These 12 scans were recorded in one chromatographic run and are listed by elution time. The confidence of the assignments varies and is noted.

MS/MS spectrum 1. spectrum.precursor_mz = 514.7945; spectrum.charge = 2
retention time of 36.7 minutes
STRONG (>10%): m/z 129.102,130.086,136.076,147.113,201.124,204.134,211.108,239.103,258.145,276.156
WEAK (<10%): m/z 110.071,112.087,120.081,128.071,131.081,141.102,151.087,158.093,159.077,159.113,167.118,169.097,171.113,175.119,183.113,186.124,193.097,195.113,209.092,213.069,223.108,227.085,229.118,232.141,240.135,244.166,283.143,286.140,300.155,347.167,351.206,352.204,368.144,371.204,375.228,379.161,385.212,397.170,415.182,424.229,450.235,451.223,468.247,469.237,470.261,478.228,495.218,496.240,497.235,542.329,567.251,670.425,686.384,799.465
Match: DIEKPGQLK selected as M+1
Confidence: very high
Peak assignments: 129.10: y1-H2O | 130.09: y1-NH3 | 147.11: y1 | 201.12: a2 | 211.11: b2-H2O | 229.12: b2 | 468.25: b4-H2O | 542.33: y5 | 670.43: y6 | 799.47: y7

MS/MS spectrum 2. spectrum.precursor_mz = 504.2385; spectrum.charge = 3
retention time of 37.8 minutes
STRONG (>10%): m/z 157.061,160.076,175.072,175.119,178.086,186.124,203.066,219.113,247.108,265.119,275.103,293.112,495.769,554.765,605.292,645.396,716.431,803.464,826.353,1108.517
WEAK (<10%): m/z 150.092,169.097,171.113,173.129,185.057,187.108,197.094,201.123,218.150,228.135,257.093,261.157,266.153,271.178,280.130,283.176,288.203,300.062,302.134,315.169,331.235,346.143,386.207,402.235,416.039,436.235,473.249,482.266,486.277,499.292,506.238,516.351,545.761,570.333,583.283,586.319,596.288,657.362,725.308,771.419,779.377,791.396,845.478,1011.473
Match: SDVTPK(+57.02)TC(+57.02)ENFR
Confidence: high
Peak assignments: 175.07: a2 | 175.12: y1 | 185.06: b2-H2O | 203.07: b2 | 302.13: b3 | 436.24: y3 | 506.24: y7 2+ | 545.76: y8-H2O 2+ | 554.77: y8 2+ | 596.29: y9-H2O 2+ | 605.29: y9 2+ | 725.31: y5 | 826.35: y6 | 1011.47: y7 | 1108.52: y8

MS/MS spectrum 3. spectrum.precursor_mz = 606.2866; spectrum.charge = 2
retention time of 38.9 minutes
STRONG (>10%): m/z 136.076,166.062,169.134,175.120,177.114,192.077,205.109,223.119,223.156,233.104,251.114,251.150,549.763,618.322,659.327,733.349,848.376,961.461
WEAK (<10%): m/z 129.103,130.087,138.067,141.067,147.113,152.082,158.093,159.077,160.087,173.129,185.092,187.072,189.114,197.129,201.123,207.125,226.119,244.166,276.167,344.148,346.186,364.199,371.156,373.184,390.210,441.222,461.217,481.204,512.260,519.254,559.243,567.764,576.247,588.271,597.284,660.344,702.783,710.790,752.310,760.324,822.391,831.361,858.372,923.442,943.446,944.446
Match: ADTTYFAHER selected as M+1
Confidence: high
Peak assignments: 136.08: imm(Y) | 158.09: y1-NH3 | 159.08: a2 | 175.12: y1 | 187.07: b2 | 371.16: b4-H2O | 441.22: y3 | 512.26: y4 | 659.33: y5 | 822.39: y6 | 923.44: y7

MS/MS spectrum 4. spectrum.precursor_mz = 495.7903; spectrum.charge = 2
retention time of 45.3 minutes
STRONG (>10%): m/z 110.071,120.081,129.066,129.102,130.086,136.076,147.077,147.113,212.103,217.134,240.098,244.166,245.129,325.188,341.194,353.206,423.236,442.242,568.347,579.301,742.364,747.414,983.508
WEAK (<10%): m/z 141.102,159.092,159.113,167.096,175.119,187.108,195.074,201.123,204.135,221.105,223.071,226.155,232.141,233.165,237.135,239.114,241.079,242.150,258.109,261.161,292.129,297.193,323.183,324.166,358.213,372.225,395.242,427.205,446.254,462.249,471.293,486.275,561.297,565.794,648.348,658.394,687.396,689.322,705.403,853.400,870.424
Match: VSVHPVGAPK
Confidence: very high
Peak assignments: 110.07: imm(H) | 129.10: y1-H2O | 130.09: y1-NH3 | 147.11: y1 | 159.11: a2 | 187.11: b2 | 226.16: y2-H2O | 244.17: y2 | 297.19: y3-H2O | 324.17: int(SVH) | 325.19: int(PVGA) | 353.21: y7 2+ | 372.23: y4 | 395.24: a4 | 423.24: b4 | 446.25: y9 2+ | 471.29: y5 | 568.35: y6 | 705.40: y7 | 747.41: b8

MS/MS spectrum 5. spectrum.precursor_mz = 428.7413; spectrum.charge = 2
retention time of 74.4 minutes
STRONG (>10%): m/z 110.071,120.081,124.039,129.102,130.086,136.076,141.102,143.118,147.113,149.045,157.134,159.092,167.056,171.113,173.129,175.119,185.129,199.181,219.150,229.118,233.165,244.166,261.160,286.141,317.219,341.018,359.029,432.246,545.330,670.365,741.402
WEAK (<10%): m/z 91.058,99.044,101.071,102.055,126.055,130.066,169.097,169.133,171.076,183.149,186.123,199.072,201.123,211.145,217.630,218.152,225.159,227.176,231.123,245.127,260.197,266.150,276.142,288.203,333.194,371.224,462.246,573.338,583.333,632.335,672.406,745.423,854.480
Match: ES(-18.01)LLDGIK
Confidence: low
Runners-up: E(-18.01)SLLDGIK [very low]
Positional isomers that this scan does not fully resolve.
Peak assignments (first sequence): 102.06: a1 | 129.10: y1-H2O | 130.09: y1-NH3 | 147.11: y1 | 171.08: a2 | 199.07: b2 | 260.20: y2 | 286.14: int(LDG) | 317.22: y3 | 432.25: y4 | 545.33: y5

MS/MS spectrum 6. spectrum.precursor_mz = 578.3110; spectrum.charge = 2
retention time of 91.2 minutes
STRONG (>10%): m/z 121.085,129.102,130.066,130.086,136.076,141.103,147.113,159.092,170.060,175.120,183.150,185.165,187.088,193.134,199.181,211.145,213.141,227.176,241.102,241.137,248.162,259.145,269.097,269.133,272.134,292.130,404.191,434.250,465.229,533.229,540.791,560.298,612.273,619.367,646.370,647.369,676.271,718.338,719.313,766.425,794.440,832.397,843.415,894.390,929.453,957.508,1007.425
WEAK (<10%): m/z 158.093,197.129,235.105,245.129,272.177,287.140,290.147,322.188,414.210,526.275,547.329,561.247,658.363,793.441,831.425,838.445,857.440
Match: LIPLWENN(+0.98)R
Confidence: high
Peak assignments: 158.09: y1-NH3 | 159.09: imm(W) | 175.12: y1 | 199.18: a2 | 227.18: b2 | 290.15: y2 | 404.19: y3 | 465.23: y7 2+ | 533.23: y4 | 719.31: y5 | 832.40: y6 | 929.45: y7

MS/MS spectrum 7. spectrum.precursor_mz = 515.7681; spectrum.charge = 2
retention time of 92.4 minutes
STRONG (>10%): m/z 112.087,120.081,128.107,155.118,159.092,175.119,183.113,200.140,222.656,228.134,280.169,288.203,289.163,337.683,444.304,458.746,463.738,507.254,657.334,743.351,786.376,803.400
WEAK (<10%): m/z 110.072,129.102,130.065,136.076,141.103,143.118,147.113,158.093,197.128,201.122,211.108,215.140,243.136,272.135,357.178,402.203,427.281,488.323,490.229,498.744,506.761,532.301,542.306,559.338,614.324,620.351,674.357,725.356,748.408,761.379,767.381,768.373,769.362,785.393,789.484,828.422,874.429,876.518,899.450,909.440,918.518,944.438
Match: NIEDDRIR
Confidence: very high
Peak assignments: 112.09: imm(R-NH3) | 158.09: y1-NH3 | 175.12: y1 | 200.14: a2 | 211.11: b2-NH3 | 215.14: int(IE-CO) | 228.13: b2 | 243.14: int(IE) | 272.14: int(DR) | 280.17: y4 2+ | 288.20: y2 | 337.68: y5 2+ | 357.18: b3 | 402.20: y6 2+ | 427.28: y3-NH3 | 444.30: y3 | 458.75: y7 2+ | 506.76: prec-H2O 2+ | 507.25: prec-NH3 2+ | 542.31: y4-NH3 | 657.33: y5-NH3 | 674.36: y5 | 785.39: y6-H2O | 786.38: y6-NH3 | 803.40: y6

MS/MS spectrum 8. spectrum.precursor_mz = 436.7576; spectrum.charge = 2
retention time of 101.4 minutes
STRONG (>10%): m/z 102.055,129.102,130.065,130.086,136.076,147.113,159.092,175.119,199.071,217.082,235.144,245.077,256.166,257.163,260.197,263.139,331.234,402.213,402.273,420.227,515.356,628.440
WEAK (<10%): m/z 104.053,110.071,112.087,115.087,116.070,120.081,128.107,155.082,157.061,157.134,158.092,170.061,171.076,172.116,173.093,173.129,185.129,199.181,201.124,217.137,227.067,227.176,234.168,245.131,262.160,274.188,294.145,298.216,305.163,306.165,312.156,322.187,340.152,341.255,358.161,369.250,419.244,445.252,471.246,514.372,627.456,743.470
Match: (+42.01)-SDLLAALK
Confidence: high
Peak assignments: 102.06: a1 | 129.10: y1-H2O | 130.09: y1-NH3 | 147.11: y1 | 217.08: a2 | 227.07: b2-H2O | 245.08: b2 | 256.17: int(LAA) | 260.20: y2 | 298.22: int(LLA) | 331.23: y3 | 340.15: b3-H2O | 358.16: b3 | 369.25: int(LLAA) | 402.27: y4 | 471.25: b4 | 515.36: y5 | 628.44: y6 | 743.47: y7

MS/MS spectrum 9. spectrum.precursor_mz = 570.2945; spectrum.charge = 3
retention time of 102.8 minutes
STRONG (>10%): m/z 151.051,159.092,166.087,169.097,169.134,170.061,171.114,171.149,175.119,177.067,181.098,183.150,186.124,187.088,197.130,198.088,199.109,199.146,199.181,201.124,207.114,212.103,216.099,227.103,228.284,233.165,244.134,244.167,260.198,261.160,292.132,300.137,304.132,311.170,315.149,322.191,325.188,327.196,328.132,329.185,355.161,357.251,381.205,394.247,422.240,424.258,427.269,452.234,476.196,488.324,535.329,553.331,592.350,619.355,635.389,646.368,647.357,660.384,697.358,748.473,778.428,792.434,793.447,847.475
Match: VVGSPEQYAWGIK(+57.02)AF
Confidence: moderate
Peak assignments: 159.09: imm(W) | 166.09: y1 | 171.15: a2 | 199.15: b2 | 315.15: int(AWG) | 325.19: b4-H2O | 355.16: int(PEQ) | 381.21: y6-NH3 2+ | 422.24: y3 | 427.27: int(GIK(+57.02)A) | 535.33: y4 | 592.35: y5 | 697.36: b7 | 778.43: y6

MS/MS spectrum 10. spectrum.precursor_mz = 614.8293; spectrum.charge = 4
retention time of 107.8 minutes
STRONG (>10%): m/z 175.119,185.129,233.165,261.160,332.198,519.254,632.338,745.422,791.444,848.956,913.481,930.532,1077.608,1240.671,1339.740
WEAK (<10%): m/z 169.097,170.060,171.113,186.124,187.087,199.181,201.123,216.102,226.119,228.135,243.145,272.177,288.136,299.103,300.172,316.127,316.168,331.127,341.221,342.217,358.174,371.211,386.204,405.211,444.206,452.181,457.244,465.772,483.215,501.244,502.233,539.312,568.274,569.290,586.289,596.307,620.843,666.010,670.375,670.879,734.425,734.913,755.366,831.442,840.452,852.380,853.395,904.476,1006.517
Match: FIALWENNKVYFK(+58.01)ILNTER
Confidence: low
Runners-up: FIALWENNK(+58.01)VYFKILNTER [very low]
Positional isomers that this scan does not fully resolve.
Peak assignments (first sequence): 175.12: y1 | 185.13: int(IA) | 228.14: int(LN) | 233.17: a2 | 243.15: int(NK) | 261.16: b2 | 272.18: int(LW-CO) | 288.14: int(WE-CO) | 300.17: int(LW) | 316.13: int(WE) | 332.20: b3 | 341.22: int(ILN) | 342.22: int(NKV) | 371.21: int(ALW) | 405.21: y3 | 501.24: y4-H2O | 519.25: y4 | 596.31: int(VYFK(+58.01)) | 632.34: y5 | 734.91: y11 2+ | 745.42: y6 | 848.96: y13 2+ | 904.48: b14-NH3 2+ | 913.48: y14 2+ | 1006.52: y15 2+

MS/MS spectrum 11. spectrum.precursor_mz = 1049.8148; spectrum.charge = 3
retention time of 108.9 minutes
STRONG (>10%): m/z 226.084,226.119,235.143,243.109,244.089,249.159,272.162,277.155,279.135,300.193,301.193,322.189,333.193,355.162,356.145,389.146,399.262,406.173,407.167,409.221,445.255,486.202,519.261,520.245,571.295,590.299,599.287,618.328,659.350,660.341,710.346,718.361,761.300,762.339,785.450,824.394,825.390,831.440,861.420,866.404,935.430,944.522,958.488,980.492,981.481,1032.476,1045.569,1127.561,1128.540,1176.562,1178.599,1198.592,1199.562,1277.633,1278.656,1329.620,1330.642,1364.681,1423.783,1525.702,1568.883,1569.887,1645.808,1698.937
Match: YVPQEMLPEEYGGQC(+57.02)STMTLLQEQWK selected as M+2
Confidence: high
Peak assignments: 235.14: a2 | 243.11: int(GGQ) | 333.19: y2 | 355.16: int(PQE) | 356.15: int(PEE) | 406.17: int(YGGQ) | 486.20: int(PQEM) | 590.30: y4 | 599.29: b5-H2O | 718.36: y5 | 831.44: y6 | 861.42: b7 | 944.52: y7 | 958.49: b8 | 1045.57: y8 | 1199.56: y20 2+ | 1277.63: y10 | 1329.62: y22 2+ | 1364.68: y11

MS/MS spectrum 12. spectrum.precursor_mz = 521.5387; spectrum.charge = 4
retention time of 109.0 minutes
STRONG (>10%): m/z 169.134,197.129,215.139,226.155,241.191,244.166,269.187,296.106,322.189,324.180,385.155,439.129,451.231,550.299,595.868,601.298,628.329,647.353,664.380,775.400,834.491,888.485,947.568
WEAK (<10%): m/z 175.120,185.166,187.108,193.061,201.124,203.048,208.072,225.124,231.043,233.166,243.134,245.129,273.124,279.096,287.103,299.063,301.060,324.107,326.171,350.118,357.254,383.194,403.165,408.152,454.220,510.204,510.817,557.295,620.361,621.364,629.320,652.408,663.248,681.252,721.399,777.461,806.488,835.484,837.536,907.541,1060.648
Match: EIC(+57.02)YDVLGLLDK(+57.02)HLIPK
Confidence: low
Runners-up: EIC(+57.02)YDVLGLLDKH(+57.02)LIPK [very low]
Positional isomers that this scan does not fully resolve.
Peak assignments (first sequence): 215.14: a2 | 225.12: b2-H2O | 226.16: y2-H2O | 243.13: b2 | 244.17: y2 | 357.25: y3 | 385.16: b3-H2O | 403.17: b3 | 439.13: int(C(+57.02)YD) | 510.82: y8 2+ | 595.87: y10 2+ | 652.41: y11 2+ | 663.25: b5-H2O | 681.25: b5 | 907.54: y7

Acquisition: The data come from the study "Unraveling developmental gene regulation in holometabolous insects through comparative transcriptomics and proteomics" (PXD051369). This sample is of Bombyx mori origin. Sample conditions: material: whole animal; time: egg, freshly laid (white); stage: egg. The digestion used trypsin. Measured on Orbitrap Exploris 480 (HCD).